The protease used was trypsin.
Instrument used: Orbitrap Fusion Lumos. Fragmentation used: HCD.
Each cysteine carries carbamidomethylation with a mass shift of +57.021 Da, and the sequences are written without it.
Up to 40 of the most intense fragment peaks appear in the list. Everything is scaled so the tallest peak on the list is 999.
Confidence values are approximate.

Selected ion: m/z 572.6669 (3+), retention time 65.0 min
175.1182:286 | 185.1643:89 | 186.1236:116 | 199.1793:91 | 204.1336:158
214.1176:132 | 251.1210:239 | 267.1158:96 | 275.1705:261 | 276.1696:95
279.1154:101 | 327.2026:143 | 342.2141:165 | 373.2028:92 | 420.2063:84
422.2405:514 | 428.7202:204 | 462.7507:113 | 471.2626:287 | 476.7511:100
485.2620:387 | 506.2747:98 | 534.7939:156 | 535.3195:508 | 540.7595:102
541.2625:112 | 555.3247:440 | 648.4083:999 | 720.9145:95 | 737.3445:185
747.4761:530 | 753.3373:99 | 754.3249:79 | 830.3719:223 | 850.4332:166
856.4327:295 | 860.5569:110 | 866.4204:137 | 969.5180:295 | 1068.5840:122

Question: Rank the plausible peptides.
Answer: {"FKSHIDQLVLIFAGK": 0.99}

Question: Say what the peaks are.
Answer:
y2-H2O+ 186.1236
y2+ 204.1336
y3+ 275.1705
b2+ 276.1696
b7-NH3++ 420.2063
y4+ 422.2405
b7++ 428.7202
b8-NH3++ 476.7511
b8++ 485.2620
b9++ 534.7939
y5+ 535.3195
y6+ 648.4083
y13++ 720.9145
y7+ 747.4761
b7+ 856.4327
y8+ 860.5569
b8+ 969.5180
b9+ 1068.5840